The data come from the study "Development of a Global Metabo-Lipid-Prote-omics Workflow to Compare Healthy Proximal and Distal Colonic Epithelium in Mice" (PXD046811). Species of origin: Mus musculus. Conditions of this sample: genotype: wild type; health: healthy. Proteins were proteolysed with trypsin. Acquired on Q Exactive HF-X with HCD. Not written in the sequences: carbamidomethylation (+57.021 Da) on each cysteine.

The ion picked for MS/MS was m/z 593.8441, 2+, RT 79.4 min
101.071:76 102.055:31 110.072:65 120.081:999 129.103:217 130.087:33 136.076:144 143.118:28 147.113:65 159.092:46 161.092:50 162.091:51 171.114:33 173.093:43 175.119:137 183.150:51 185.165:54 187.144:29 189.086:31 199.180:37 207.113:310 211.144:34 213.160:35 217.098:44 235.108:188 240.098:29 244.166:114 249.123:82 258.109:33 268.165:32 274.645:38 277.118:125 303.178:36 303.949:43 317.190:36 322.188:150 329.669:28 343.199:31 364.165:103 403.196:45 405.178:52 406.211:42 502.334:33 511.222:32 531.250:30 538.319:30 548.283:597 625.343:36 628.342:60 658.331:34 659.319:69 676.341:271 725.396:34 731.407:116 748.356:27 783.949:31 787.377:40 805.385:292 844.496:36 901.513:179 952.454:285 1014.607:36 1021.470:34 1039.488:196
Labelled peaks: 175.119 y1 | 502.334 y4 | 731.407 y6 | 844.496 y7 | 901.513 y8 | 1014.607 y9 | 173.093 b2 | 343.199 b4 | 268.165 b3-H2O
Leading candidate: ATLGINDTLIR
Probability: 90%
Modifications: none
Monoisotopic mass: 1185.6717 Da
Precursor error: +1.6 ppm
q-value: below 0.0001
Protein match: Cystathionine gamma-lyase (Cth, Q8VCN5)
Observed mass: 1185.674 Da